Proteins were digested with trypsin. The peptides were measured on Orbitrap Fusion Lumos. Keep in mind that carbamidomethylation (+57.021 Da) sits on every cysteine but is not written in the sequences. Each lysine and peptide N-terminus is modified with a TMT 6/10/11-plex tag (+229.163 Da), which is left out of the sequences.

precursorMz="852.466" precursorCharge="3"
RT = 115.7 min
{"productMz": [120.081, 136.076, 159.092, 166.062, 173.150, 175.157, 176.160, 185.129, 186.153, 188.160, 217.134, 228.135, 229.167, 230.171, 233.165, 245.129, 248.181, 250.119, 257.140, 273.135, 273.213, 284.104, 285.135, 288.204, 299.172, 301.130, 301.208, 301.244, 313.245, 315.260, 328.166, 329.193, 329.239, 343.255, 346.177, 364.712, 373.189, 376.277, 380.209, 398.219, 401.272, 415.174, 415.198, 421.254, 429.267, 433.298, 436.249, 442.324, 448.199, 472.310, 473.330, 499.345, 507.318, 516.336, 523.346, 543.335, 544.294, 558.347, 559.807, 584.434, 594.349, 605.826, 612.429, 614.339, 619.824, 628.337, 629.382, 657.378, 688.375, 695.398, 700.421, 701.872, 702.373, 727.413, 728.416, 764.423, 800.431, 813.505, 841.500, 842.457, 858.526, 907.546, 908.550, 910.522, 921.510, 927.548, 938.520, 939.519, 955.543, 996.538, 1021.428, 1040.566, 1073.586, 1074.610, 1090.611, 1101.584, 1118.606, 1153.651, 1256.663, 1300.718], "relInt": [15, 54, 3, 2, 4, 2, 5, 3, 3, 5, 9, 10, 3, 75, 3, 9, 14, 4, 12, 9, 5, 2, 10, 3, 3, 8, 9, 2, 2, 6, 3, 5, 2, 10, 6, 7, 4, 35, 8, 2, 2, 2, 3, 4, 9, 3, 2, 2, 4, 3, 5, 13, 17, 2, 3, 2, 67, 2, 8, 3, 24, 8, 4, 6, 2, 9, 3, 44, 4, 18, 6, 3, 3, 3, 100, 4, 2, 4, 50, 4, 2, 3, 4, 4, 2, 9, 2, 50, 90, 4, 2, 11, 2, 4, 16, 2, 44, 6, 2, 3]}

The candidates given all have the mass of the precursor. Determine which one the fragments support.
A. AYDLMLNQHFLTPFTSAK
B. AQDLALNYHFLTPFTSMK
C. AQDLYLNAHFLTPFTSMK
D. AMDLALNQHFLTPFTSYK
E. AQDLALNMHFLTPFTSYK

B fits best. Series b and y, matched ions: 2 for A, 18 for B, 16 for C, 3 for D and 9 for E.

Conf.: near certain
Peak assignments: b5 = 728.416; b7 = 955.543; tag ion = 230.171; b3 = 544.294; imm. Y = 136.076; b6 = 841.500; y6 = 939.519; b8 = 1118.606; b4 = 657.378; y1 = 376.277; y3 = 594.349; y4 = 695.398; y2 = 507.318; a8 = 1090.611; imm. F = 120.081; internal HF-CO = 257.140; y7 = 1040.566; internal HF = 285.135; internal LN = 228.135; a7 = 927.548; internal PF-CO = 217.134; b1 = 301.208; b2 = 429.267; internal PF = 245.129; internal YH-CO = 273.135; b9 2+ = 628.337; internal YH = 301.130; y8 = 1153.651; internal TPF = 346.177; a5 = 700.421; a1 = 273.213; internal YHF = 448.199; a6 = 813.505; y9 = 1300.718; b10 2+ 13C = 702.373; a4 = 629.382; internal LA = 185.129; internal TPF-H2O = 328.166; b10 2+ = 701.872; internal ALN = 299.172; internal NYH = 415.174; a2 = 401.272; y6-H2O = 921.510; b7-NH3 = 938.520; b8-NH3 = 1101.584; b9-NH3 2+ = 619.824; b12-NH3 2+ = 800.431; internal HFL = 398.219